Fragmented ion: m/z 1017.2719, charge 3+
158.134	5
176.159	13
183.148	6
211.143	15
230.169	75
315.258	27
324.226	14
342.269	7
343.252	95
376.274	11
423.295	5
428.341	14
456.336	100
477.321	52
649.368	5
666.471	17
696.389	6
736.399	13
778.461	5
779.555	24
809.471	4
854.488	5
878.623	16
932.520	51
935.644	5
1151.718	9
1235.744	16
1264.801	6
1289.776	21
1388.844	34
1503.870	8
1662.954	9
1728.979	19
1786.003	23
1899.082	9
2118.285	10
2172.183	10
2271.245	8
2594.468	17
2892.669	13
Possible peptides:
- (+229.16)-IIPLLVGSEIGPQDVK(+229.16)PVSGDTK(+229.16) | secure
Modified residues: a TMT 6/10/11-plex tag on the N-terminus, a TMT 6/10/11-plex tag on K16 and a TMT 6/10/11-plex tag on K23 | Formula: C130[13C]12H240N29[15N]3O40 | Error: -3.4 ppm | Explained intensity: 90% | Bonds covered: 17 of 22 | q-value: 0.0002 | Source protein: VWFA domain-containing protein (NEMVEDRAFT_v1g207953, A7S7E3) | Residues: 4751-4773 | Species: Nematostella vectensis | Precursor neutral mass: 3048.794 Da | Order taken from the database: P3-L4, S8-E9, P12-Q13, P17-V18, G20-D21
Fragment matches:
- b2, 456.336
- b1, 343.252
- whole tag, 230.169
- y2, 477.321
- y7, 932.520
- y9, 1388.844
- a1, 315.258
- b5, 779.555
- y13, 1786.003
- y8, 1289.776
- y12, 1728.979
- y21, 2594.468
- b4, 666.471
- b6, 878.623
- internal IP, 211.143
- a2, 428.341
- internal IPL, 324.226
- y5, 736.399
- y1, 376.274
- y17, 2172.183
- b16, 2118.285
- y14, 1899.082
- b9, 1151.718
- y18, 2271.245
- y10, 1503.870
- b10, 1264.801
- internal IP-28, 183.148
- y4, 649.368
- internal PLLV, 423.295
- b7, 935.644

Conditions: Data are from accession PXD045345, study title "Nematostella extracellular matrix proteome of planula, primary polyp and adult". Taxonomy: Nematostella vectensis. Enzyme used for proteolysis: trypsin. What were the spectra measured on? Q Exactive.